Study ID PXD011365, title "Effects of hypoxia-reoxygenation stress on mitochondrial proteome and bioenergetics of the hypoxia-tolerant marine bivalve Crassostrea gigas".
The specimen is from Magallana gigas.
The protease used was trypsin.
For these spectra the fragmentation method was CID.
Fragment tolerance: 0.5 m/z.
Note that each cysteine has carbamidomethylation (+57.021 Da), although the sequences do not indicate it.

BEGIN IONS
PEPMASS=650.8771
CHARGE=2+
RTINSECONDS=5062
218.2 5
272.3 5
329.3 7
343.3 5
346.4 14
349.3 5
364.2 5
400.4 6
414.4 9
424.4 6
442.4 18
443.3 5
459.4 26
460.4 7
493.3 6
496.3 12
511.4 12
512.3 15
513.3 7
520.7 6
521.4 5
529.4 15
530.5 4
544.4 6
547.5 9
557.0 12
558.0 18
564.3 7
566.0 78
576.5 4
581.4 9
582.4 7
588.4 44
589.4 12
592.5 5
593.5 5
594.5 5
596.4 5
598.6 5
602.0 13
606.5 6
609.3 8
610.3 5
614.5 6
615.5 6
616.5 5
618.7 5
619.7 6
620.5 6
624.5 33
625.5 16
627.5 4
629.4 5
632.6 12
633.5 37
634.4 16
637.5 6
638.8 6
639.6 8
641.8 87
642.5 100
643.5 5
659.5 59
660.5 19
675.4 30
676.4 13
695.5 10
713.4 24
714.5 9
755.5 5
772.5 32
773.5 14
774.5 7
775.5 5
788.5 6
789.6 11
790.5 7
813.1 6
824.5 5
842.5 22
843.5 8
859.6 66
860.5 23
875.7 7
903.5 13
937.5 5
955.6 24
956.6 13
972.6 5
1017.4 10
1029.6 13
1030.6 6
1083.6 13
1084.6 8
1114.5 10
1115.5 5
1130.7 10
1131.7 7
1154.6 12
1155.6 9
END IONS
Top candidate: AVTGLSLAEIQAK
ID confidence: 99%
Modified residues: none
Chemical formula: C57H101N15O19
Explained intensity: 60%
Stretches of unproven order: A1-V2
Peak assignments: 218.2 [y2] | 272.3 [b3] | 346.4 [y3] | 414.4 [a5] | 424.4 [b5-H2O] | 442.4 [b5] | 443.3 [b5 M+1] | 459.4 [y4] | 460.4 [y4 M+1] | 511.4 [b6-H2O] | 529.4 [b6] | 530.5 [b6 M+1] | 557.0 [y11-H2O 2+] | 566.0 [y11 2+] | 588.4 [y5] | 589.4 [y5 M+1] | 614.5 [a7] | 624.5 [b7-H2O] | 625.5 [b7-H2O M+1] | 641.8 [precursor-H2O 2+] | 659.5 [y6] | 660.5 [y6 M+1] | 695.5 [b8-H2O] | 713.4 [b8] | 714.5 [b8 M+1] | 755.5 [y7-NH3] | 772.5 [y7] | 773.5 [y7 M+1] | 824.5 [b9-H2O] | 842.5 [b9] | 843.5 [b9 M+1] | 859.6 [y8] | 860.5 [y8 M+1] | 937.5 [b10-H2O] | 955.6 [b10] | 956.6 [b10 M+1] | 972.6 [y9] | 1029.6 [y10] | 1030.6 [y10 M+1] | 1083.6 [b11] | 1084.6 [b11 M+1] | 1130.7 [y11] | 1131.7 [y11 M+1] | 1154.6 [b12] | 1155.6 [b12 M+1]